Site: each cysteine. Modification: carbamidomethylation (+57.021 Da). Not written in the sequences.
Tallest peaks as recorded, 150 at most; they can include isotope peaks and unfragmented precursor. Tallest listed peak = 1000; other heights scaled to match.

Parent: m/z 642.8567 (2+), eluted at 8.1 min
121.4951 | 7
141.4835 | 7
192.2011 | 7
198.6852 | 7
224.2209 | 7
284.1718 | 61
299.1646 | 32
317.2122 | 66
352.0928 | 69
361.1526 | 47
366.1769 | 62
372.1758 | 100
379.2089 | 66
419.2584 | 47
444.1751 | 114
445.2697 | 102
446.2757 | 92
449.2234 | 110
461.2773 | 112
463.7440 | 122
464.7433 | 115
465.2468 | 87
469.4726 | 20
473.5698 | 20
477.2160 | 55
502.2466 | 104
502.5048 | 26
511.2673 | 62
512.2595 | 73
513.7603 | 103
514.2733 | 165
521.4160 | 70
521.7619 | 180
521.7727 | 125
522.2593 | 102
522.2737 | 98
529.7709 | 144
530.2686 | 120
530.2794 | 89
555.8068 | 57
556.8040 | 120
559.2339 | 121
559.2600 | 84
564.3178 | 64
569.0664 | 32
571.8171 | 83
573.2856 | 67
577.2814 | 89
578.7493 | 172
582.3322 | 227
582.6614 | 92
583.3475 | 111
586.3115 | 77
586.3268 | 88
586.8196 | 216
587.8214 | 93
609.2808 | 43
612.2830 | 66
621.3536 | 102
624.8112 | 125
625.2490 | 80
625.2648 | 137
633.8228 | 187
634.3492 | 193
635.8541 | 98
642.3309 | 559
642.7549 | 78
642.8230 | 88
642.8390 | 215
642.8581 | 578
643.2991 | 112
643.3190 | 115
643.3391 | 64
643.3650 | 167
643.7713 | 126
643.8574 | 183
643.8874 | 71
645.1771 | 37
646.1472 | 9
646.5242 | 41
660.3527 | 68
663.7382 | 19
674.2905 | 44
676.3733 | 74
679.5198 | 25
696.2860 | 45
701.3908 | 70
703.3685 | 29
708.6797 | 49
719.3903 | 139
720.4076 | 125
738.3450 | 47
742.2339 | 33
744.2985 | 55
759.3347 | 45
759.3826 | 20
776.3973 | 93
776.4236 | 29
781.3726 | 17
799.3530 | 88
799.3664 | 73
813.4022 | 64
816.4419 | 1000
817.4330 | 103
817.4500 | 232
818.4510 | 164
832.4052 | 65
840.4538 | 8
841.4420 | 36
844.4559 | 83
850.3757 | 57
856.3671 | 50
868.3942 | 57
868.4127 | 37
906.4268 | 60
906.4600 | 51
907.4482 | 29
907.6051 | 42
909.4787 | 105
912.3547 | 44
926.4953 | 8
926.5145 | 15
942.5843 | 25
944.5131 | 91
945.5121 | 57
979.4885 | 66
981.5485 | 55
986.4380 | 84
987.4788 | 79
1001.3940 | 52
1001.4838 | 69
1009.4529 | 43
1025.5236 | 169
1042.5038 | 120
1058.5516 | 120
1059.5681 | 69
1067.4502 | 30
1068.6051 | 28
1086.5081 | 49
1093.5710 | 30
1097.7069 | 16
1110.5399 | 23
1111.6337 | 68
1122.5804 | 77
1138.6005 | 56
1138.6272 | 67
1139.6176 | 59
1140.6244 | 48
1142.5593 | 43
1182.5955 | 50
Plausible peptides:
1. LLNQPHHGAGIK (0.99)
Mods: none | Elemental formula: C57H93N19O15 | Precursor mass error: -8.6 ppm | Bond coverage: 10 of 11 | Protein: Conserved oligomeric Golgi complex subunit 1 (COG1, Q8WTW3) | Observed mass: 1283.699 Da | Residues the ladder does not order: G8-A9
Ions assigned:
| m/z | ion |
|---|---|
| 317.2122 | y3 |
| 372.1758 | int(PHH) |
| 445.2697 | y5 |
| 477.2160 | int(NQPH) |
| 529.7709 | y10(2+) |
| 530.2686 | y10(2+) iso1 |
| 582.3322 | y6 |
| 586.3268 | y11(2+) |
| 634.3492 | parent-17(2+) |
| 642.8581 | parent(2+) |
| 719.3903 | y7 |
| 816.4419 | y8 |
| 817.4500 | y8 iso1 |
| 818.4510 | y8 iso2 |
| 840.4538 | b7 |
| 944.5131 | y9 |
| 945.5121 | y9 iso1 |
| 1025.5236 | b10 |
| 1058.5516 | y10 |
| 1138.6005 | b11 |

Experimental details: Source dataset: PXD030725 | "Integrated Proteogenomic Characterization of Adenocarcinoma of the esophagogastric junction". Sample source (organism): Homo sapiens. Sample details: material: esophagogastric junction tissue. Digested with trypsin. MS used: autoflex.